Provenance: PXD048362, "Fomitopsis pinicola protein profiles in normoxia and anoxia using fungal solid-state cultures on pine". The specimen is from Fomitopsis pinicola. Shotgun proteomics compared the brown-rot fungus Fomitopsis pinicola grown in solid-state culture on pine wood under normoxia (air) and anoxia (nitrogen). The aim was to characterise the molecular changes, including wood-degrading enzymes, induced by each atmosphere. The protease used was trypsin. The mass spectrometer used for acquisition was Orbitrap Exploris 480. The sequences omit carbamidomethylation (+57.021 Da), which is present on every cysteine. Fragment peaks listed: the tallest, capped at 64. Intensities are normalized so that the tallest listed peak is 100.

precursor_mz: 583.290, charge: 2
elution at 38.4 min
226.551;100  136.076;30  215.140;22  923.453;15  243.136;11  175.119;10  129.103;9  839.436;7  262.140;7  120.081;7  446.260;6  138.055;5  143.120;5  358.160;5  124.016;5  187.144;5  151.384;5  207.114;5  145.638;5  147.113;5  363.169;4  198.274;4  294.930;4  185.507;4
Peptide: LEDYQAALDK
Est. probability: 99%
Close rivals: none found
Modifications: none; Matched intensity: 40%; Backbone bonds with an ion: 5 of 9; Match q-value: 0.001; Precursor neutral mass: 1164.565 Da; Order not shown by the fragments: L1-E2, Y4-A6, A7-L8
Ions assigned: 147.113 (y1), 262.140 (y2), 446.260 (y4), 923.453 (y8), 243.136 (b2), 358.160 (b3), 129.103 (y1-H2O), 215.140 (a2), 363.169 (YQA internal), 136.076 (immonium Y)